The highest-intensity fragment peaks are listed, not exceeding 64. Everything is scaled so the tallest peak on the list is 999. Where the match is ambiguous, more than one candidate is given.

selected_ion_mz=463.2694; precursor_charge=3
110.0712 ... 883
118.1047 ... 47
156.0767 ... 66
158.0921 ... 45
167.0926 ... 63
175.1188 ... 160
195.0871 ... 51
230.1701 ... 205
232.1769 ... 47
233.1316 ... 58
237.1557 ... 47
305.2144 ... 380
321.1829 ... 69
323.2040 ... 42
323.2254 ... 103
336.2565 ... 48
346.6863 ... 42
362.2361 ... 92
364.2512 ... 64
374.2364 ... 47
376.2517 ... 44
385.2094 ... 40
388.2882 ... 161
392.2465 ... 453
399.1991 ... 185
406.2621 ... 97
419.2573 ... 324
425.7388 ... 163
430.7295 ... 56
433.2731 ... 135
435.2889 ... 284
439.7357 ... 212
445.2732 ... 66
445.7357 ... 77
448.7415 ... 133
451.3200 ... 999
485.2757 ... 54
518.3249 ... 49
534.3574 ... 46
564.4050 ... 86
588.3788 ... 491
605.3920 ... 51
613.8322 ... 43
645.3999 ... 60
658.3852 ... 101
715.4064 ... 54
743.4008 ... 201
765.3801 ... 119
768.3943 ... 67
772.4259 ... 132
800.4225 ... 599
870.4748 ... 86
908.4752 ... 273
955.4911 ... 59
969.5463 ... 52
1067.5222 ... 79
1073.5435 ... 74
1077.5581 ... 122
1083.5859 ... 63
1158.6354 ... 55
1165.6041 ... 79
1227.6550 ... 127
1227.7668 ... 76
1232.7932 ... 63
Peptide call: (+304.21)-NVN(-17.03)AGGHK(+304.21) - low, 45%
Measured neutral mass: 1386.786 Da
Explained peaks:
* 110.0712 = imm(H)
* 167.0926 = internal GH-CO
* 195.0871 = internal GH
* 305.2144 = whole tag
* 323.2040 = y3++
* 419.2573 = b1
* 451.3200 = y1
* 485.2757 = y7++
* 518.3249 = b2
* 588.3788 = y2
* 645.3999 = y3
* 715.4064 = a5
* 743.4008 = b5
* 772.4259 = a6
* 800.4225 = b6
* 870.4748 = y6
* 969.5463 = y7

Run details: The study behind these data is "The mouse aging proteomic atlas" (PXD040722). The sample is from Mus musculus. Experimental condition: strain: C57BL/6J; genotype: wild type; mixed in run: ages 6, 15, 24 and 30 months. Proteolysis was carried out with trypsin. Instrument | Orbitrap Fusion Lumos.